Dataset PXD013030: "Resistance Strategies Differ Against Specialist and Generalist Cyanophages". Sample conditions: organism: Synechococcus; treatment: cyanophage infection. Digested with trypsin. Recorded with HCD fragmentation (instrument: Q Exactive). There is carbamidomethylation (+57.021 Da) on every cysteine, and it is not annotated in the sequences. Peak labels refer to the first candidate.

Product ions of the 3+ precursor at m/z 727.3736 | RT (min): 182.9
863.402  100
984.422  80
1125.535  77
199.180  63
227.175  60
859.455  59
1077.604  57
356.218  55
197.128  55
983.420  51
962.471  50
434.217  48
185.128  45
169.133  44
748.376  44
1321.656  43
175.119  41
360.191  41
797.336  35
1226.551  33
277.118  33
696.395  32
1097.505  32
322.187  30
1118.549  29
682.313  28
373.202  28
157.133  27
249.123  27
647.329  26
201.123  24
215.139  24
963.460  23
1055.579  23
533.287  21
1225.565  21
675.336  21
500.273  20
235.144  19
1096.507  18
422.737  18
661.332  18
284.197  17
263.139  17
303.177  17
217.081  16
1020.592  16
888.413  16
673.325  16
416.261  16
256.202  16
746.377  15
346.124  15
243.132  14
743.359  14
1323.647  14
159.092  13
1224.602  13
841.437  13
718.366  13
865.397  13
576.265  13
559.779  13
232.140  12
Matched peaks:
- 175.119: y1
- 232.140: y2
- 303.177: y3
- 434.217: y4
- 533.287: y5
- 647.329: y6
- 748.376: y7
- 863.402: y8
- 962.471: y9
- 1125.535: y10
- 1224.602: y11
- 1321.656: y12
- 661.332: y12^2+
- 185.128: b2
- 284.197: b3
- 500.273: b5
- 696.395: b7
- 859.455: b8
- 1055.579: b10
- 841.437: b8-H2O
- 157.133: a2
- 256.202: a3
- 360.191: internal PVY
- 675.336: internal PVYVDT
Proposed peptides:
* IAVTDPVYPVYVDTNVMAGR	99%
Chemical formula: C98H154N24O30S
Calculated mass: 2179.0983 Da
Mass error: +0.3 ppm
Explained intensity: 42%
Backbone bonds with an ion: 16 of 19
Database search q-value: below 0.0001
Precursor neutral mass: 2179.099 Da
Order not shown by the fragments: I1-A2, T4-D5, P6-V7